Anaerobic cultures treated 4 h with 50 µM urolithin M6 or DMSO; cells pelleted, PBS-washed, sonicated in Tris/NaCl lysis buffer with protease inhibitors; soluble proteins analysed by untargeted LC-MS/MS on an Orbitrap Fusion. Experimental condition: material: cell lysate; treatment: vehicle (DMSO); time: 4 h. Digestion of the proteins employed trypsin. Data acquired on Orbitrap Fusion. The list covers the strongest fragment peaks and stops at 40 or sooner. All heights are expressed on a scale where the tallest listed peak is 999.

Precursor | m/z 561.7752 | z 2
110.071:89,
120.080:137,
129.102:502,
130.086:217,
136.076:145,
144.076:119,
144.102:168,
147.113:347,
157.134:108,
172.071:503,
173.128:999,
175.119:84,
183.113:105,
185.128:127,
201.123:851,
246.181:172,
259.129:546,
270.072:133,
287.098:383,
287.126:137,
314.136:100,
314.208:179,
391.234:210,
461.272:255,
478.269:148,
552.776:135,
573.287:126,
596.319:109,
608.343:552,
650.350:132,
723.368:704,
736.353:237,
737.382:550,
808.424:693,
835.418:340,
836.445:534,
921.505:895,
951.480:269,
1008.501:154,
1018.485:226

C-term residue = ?
K = lysine.

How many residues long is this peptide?
Residues: 10.

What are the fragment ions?
y1 +K at 147.113; y2 +V at 246.181; y4 +SQ at 461.272; y5 +F at 608.343; y6 +D at 723.368; y7 +L at 836.445; y8 +D at 951.480; y9 +G at 1008.501; b2 +NG at 172.071; b3 +D at 287.098; y1-18 at 129.102; y1-17 at 130.086; b3-17 at 270.072; a2 at 144.076; parent-18^2 at 552.776; F immonium at 120.080

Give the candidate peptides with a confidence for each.
NGDLDFSQVK
Conf.: near certain, 99%
Probably co-isolated: TVIASTASPFK (2+, m/z 561.31): b2 at 201.123; b3 at 314.208; y3 at 391.234; y4 at 478.269; y6 at 650.350; y7 at 737.382; y8 at 808.424; y9 at 921.505